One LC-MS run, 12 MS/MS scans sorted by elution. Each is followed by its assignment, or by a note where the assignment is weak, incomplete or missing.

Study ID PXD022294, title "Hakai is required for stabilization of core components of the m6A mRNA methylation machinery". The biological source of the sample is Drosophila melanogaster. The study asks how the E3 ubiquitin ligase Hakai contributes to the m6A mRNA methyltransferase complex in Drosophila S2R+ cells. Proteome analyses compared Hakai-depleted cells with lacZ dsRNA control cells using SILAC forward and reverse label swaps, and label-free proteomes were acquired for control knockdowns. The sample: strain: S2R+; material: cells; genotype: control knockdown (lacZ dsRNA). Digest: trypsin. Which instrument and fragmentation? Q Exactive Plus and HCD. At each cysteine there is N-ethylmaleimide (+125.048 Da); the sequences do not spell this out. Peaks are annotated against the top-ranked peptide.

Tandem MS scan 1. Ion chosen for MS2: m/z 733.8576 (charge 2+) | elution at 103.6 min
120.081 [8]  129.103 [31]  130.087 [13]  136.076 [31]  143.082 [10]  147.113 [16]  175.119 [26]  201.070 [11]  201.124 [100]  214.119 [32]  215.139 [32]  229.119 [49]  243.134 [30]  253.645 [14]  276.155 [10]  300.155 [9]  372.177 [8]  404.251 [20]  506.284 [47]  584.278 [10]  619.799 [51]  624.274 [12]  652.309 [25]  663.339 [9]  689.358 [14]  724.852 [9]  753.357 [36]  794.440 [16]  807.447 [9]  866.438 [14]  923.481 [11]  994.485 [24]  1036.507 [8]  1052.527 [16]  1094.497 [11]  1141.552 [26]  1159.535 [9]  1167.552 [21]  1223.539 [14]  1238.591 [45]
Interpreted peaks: 147.11 = y1 +K, 276.16 = y2 +E, 404.25 = y3 +K, 794.44 = y6 +SW(+3.99)I, 923.48 = y7 +E, 1052.53 = y8 +E, 1167.55 = y9 +D, 584.28 = y9++, 1238.59 = y10 +A, 619.80 = y10++, 229.12 = b2 +DI, 300.16 = b3 +A, 129.10 = y1-H2O, 130.09 = y1-NH3, 201.12 = a2, 724.85 = parent-H2O++
Ranked matches:
* DIADEESW(+3.99)IKEK - 0.85
Backbone bonds with an ion: 8 of 11

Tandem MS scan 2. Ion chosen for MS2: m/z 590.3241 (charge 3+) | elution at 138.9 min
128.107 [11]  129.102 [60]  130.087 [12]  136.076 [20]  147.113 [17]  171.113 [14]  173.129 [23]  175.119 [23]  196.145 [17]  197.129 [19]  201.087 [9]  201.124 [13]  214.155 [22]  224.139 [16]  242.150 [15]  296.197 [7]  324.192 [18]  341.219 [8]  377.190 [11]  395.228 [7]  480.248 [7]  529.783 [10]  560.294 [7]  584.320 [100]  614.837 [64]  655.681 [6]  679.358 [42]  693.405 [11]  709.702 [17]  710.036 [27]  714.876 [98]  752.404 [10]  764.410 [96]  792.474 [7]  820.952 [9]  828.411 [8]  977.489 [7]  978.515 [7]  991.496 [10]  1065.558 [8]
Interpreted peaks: 175.12 = y1 +R, 480.25 = y8++, 529.78 = y9++ +V, 614.84 = y11++ +GL, 679.36 = y12++ +E, 714.88 = y13++ +A, 764.41 = y14++ +V, 820.95 = y15++ +L, 242.15 = b2 +QL, 341.22 = b3 +V, 224.14 = b2-H2O, 324.19 = b3-NH3, 395.23 = b4-NH3, 214.16 = a2, 584.32 = parent-H2O+++, 171.11 = int. VA, 201.09 = int. AE
Ranked matches:
* QLVAEGLVLAEQ(+0.98)RGER - 0.90
Backbone bonds with an ion: 8 of 15

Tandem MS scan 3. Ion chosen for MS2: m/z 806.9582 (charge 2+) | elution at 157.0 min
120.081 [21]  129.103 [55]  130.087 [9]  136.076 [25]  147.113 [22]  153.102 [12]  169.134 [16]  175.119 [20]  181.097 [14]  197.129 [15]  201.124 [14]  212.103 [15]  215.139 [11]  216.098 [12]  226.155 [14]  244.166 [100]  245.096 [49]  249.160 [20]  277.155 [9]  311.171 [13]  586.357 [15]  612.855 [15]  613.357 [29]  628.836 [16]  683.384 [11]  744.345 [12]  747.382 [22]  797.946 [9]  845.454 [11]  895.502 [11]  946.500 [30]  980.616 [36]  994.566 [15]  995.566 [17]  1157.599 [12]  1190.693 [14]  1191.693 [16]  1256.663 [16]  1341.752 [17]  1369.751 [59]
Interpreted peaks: 147.11 = y1 +K, 244.17 = y2 +P, 845.45 = b6, 946.50 = b7 +T, 1157.60 = b9 +PN, 1256.66 = b10 +V, 628.84 = b10++, 1369.75 = b11 +I, 129.10 = y1-H2O, 130.09 = y1-NH3, 226.16 = y2-H2O, 1341.75 = a11, 797.95 = parent-H2O++, 311.17 = int. PNV, 136.08 = imm(Y)
Ranked matches:
* (+42.01)-QRYELLTPNVIPK - 0.60

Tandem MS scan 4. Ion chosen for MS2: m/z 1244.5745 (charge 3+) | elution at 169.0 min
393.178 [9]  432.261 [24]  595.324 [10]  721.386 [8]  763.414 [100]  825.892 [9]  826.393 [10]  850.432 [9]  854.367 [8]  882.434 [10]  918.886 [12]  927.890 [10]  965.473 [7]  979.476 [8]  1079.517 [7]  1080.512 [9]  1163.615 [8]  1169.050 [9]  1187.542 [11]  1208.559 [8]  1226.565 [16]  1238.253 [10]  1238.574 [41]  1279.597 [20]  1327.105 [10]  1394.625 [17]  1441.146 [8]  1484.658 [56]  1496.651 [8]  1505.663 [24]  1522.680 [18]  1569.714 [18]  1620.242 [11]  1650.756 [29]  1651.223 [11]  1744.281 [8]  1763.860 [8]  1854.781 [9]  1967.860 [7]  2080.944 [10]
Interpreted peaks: 432.26 = y3 +WVK, 595.32 = y4 +Y, 763.41 = y6 +PA, 965.47 = y8 +SD, 1079.52 = y9 +N, 1208.56 = y10 +E, 1279.60 = y11 +A, 1394.63 = y12 +D, 1522.68 = y13 +Q, 825.89 = y14++ +K, 1763.86 = y15 +I, 882.43 = y15++, 1441.15 = y24++, 1505.66 = y25++ +E, 1569.71 = y26++ +K, 1620.24 = y27++ +T, 1187.54 = y30+++ +SYA, 721.39 = b7, 850.43 = b8 +E, 979.48 = b9 +E, 1854.78 = b16, 927.89 = b16++, 1967.86 = b17 +I, 2080.94 = b18 +I, 1169.05 = b20++ +KQ, 1226.57 = b21++ +D, 1484.66 = b26++, 1496.65 = y25-H2O++, 854.37 = b15-H2O++, 918.89 = b16-H2O++, 1238.57 = parent-NH3+++, 393.18 = int. ASYA, 826.39 = y14++ 13C, 1080.51 = y9 13C
Ranked matches:
* VASYATKEEEEEEETEIIKQDAENSDPAYWVK at M+1 - 0.99
Backbone bonds with an ion: 18 of 31

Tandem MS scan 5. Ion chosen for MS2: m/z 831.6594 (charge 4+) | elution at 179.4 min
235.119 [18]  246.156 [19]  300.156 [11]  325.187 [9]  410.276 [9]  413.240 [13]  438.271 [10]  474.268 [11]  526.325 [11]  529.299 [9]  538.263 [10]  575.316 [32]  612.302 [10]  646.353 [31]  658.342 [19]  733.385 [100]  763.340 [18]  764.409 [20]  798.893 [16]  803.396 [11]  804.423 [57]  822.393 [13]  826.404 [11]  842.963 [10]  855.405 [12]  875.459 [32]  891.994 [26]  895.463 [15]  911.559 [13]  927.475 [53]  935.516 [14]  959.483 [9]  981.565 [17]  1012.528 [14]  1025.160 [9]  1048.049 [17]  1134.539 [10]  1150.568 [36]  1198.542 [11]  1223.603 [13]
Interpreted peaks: 474.27 = y4, 575.32 = y5 +T, 646.35 = y6 +A, 733.39 = y7 +S, 804.42 = y8 +A, 875.46 = y9 +A, 529.30 = b5, 658.34 = b6 +E, 981.57 = b9 +PLI, 891.99 = b15++, 935.52 = b16++ +S, 1150.57 = b19++ +CSD, 300.16 = int. EAV
Ranked matches:
* SKDVVEPLIKPQWYVSCSDM(+15.99)AASATEAVR at M+2 - 0.90
Backbone bonds with an ion: 12 of 28

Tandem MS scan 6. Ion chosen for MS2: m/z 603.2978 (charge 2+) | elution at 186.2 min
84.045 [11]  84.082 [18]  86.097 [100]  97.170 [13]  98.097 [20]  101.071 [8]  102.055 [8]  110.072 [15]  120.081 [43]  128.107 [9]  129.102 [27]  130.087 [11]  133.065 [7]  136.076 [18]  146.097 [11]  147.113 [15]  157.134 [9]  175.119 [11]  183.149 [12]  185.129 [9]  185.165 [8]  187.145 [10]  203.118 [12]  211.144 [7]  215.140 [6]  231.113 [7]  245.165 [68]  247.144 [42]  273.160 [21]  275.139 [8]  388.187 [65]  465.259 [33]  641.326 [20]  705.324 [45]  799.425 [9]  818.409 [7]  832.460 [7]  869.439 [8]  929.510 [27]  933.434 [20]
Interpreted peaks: 147.11 = y1 +K, 705.32 = y7, 818.41 = y8 +L, 933.43 = y9 +D, 273.16 = b2 +(+26.02)-FV, 388.19 = b3 +D, 129.10 = y1-H2O, 130.09 = y1-NH3, 641.33 = y7-CH4SO, 869.44 = y9-CH4SO, 146.10 = a1, 245.17 = a2, 183.15 = int. LP-CO, 211.14 = int. LP, 84.05 = imm(E-H2O), 84.08 = imm(K-NH3), 86.10 = imm(L/I), 102.06 = imm(E), 120.08 = imm(F)
Ranked matches:
* (+26.02)-FVDLPGAEM(+15.99)GK - 0.35

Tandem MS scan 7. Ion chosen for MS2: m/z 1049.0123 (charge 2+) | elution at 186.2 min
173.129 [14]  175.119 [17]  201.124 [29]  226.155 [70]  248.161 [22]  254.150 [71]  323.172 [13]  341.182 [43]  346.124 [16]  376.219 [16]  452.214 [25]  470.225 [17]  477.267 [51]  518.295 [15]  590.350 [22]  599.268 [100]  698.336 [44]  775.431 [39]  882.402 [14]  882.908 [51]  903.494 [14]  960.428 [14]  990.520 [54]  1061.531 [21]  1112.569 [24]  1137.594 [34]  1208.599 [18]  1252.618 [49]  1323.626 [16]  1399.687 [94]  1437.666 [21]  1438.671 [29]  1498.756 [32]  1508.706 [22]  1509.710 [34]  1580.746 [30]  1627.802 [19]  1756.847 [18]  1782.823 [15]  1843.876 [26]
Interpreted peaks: 248.16 = y2 +TK, 376.22 = y3 +Q, 477.27 = y4 +T, 590.35 = y5 +I, 775.43 = y7 +GQ, 903.49 = y8 +Q, 990.52 = y9 +S, 1137.59 = y10 +F, 1252.62 = y11 +D, 1399.69 = y12 +F, 1498.76 = y13 +V, 1627.80 = y14 +E, 1756.85 = y15 +E, 1843.88 = y16 +S, 254.15 = b2 +(+26.02)-NL, 341.18 = b3 +S, 470.23 = b4 +E, 599.27 = b5 +E, 698.34 = b6 +V, 960.43 = b8 +FD, 323.17 = b3-H2O, 452.21 = b4-H2O, 226.16 = a2, 173.13 = int. LS-CO, 201.12 = int. LS, 346.12 = int. SEE
Ranked matches:
* (+26.02)-NLSEEVFDFSQGQITQTK - 0.85
Backbone bonds with an ion: 14 of 17

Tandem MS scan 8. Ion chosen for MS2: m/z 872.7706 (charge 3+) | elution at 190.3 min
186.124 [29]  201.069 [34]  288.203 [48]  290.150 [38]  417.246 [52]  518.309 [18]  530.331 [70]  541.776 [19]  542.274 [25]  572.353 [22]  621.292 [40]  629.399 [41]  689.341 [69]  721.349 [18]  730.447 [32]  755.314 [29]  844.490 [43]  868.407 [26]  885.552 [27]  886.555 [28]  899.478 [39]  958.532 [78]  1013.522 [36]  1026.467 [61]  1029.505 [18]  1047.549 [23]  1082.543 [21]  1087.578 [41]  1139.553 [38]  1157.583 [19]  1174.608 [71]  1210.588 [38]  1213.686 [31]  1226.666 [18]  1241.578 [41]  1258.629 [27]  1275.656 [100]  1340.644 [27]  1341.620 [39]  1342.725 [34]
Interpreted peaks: 288.20 = y2 +IR, 417.25 = y3 +E, 530.33 = y4 +I, 629.40 = y5 +V, 730.45 = y6 +T, 844.49 = y7 +N, 958.53 = y8 +N, 1087.58 = y9 +E, 1174.61 = y10 +S, 1275.66 = y11 +T, 542.27 = b5, 689.34 = b6 +F, 899.48 = b8 +PI, 1013.52 = b9 +N, 1241.58 = b10 +C, 621.29 = b10++, 1340.64 = b11 +V, 721.35 = b12++ +T, 1157.58 = y10-NH3, 1258.63 = y11-NH3
Ranked matches:
* AVYAHFPINCVTSENNTVIEIR at M+1 - 0.99
Backbone bonds with an ion: 15 of 21

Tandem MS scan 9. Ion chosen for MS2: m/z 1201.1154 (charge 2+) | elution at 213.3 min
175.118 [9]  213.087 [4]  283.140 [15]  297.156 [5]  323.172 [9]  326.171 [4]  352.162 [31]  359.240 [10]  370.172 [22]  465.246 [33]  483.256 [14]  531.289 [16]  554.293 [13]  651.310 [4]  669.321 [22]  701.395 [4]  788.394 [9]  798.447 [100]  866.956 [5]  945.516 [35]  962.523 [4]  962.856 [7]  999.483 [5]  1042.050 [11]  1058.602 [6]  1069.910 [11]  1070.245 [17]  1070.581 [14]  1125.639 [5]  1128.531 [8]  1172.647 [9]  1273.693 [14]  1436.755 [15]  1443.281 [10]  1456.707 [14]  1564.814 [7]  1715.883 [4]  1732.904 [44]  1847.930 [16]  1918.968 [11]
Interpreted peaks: 175.12 = y1 +R, 359.24 = y3 +AL, 531.29 = y5 +GD, 701.40 = y7 +GL, 798.45 = y8 +P, 945.52 = y9 +F, 1058.60 = y10 +L, 1172.65 = y11 +N, 1273.69 = y12 +T, 1436.76 = y13 +Y, 1564.81 = y14 +Q, 1732.90 = y16 +PA, 866.96 = y16++, 1847.93 = y17 +D, 1918.97 = y18 +A, 283.14 = b3 +(+26.02)-AGQ, 370.17 = b4 +S, 483.26 = b5 +L, 554.29 = b6 +A, 669.32 = b7 +D, 1128.53 = b11, 1456.71 = b14 +TNL, 1715.88 = y16-NH3, 352.16 = b4-H2O, 465.25 = b5-H2O, 651.31 = b7-H2O, 213.09 = int. DP, 297.16 = int. PAQ
Ranked matches:
* (+26.02)-AGQSLADPAQYTNLFPGLGDALR - 0.85
Backbone bonds with an ion: 16 of 22

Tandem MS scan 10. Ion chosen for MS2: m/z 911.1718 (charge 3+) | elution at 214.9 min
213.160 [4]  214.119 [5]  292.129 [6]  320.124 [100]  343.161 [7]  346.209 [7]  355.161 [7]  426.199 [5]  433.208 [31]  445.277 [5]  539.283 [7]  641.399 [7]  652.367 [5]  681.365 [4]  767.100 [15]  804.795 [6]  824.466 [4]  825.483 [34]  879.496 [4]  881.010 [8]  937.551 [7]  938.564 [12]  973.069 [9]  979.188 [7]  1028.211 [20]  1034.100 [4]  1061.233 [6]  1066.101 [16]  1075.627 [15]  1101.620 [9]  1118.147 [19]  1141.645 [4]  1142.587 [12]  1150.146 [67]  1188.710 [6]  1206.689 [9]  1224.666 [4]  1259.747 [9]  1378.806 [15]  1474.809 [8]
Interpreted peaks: 346.21 = y3 +AQK, 445.28 = y4 +V, 641.40 = y6 +PV, 825.48 = y8 +PS, 938.56 = y9 +L, 1075.63 = y10 +H, 1188.71 = y11 +I, 1259.75 = y12 +A, 824.47 = y15++ +QM(+15.99)I, 881.01 = y16++ +L, 937.55 = y17++ +L, 973.07 = y18++ +A, 1066.10 = y20++ +GE, 1101.62 = y21++ +A, 1150.15 = y22++ +P, 767.10 = y22+++, 1206.69 = y23++ +L, 804.80 = y23+++, 320.12 = b2 +TW(+31.99), 433.21 = b3 +L, 1034.10 = y20-CH4SO++, 1118.15 = y22-CH4SO++, 292.13 = a2, 355.16 = int. PAGE, 426.20 = int. PAGEA, 539.28 = int. PAGEAL
Ranked matches:
* TW(+31.99)LPAGEALLQM(+15.99)IAIHLPSPVVAQK - 0.90
Backbone bonds with an ion: 16 of 24

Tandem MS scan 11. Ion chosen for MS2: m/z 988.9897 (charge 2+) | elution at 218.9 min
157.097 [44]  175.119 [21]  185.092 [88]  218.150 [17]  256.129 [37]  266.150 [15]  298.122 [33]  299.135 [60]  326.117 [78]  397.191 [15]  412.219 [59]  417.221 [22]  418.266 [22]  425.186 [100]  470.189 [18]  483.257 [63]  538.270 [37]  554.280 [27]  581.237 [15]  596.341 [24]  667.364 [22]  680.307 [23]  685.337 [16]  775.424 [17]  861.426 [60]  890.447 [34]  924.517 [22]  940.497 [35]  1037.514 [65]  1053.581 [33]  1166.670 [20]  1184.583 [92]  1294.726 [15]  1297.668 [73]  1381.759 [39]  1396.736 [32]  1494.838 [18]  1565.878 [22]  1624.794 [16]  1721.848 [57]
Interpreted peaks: 218.15 = y2 +AK, 418.27 = y4 +SI, 775.42 = y7 +ELD, 890.45 = y8 +D, 1037.51 = y9 +F, 1184.58 = y10 +F, 1297.67 = y11 +L, 1396.74 = y12 +V, 1624.79 = y13 +C, 1721.85 = y14 +P, 861.43 = y14++, 185.09 = b2 +(+26.02)-SA, 256.13 = b3 +A, 581.24 = b5 +PC, 680.31 = b6 +V, 157.10 = a2, 298.12 = int. PC-CO, 326.12 = int. PC, 425.19 = int. PCV, 538.27 = int. PCVL, 685.34 = int. PCVLF
Ranked matches:
* (+26.02)-SAAPCVLFFDELDSIAK - 0.80

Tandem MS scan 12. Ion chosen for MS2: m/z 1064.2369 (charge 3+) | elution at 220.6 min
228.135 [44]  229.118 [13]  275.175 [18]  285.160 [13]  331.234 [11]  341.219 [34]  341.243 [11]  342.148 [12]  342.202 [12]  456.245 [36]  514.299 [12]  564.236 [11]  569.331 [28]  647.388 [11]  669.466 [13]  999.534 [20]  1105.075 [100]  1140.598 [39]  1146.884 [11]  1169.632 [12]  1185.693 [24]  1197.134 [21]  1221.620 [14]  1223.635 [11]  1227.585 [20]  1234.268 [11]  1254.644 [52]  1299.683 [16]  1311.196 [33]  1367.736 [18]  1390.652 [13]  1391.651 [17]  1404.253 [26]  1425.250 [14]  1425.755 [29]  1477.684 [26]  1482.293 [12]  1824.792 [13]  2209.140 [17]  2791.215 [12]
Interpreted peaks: 331.23 = y3 +IAK, 669.47 = y6 +PLK, 1185.69 = y11, 2209.14 = y19, 1105.08 = y19++, 1140.60 = y20++ +A, 1197.13 = y21++ +L, 1254.64 = y22++ +D, 1311.20 = y23++ +I, 1367.74 = y24++ +L, 1425.25 = y25++ +D, 228.14 = b2 +NL, 341.22 = b3 +I, 456.25 = b4 +D, 569.33 = b5 +L, 229.12 = int. ID, 342.15 = int. LC, 342.20 = int. LID, 1425.76 = y25++ 13C
Ranked matches:
* NLIDLIDLAPDLCEDLLSSVDQPLKIAK at M+1 - 0.90
Backbone bonds with an ion: 11 of 27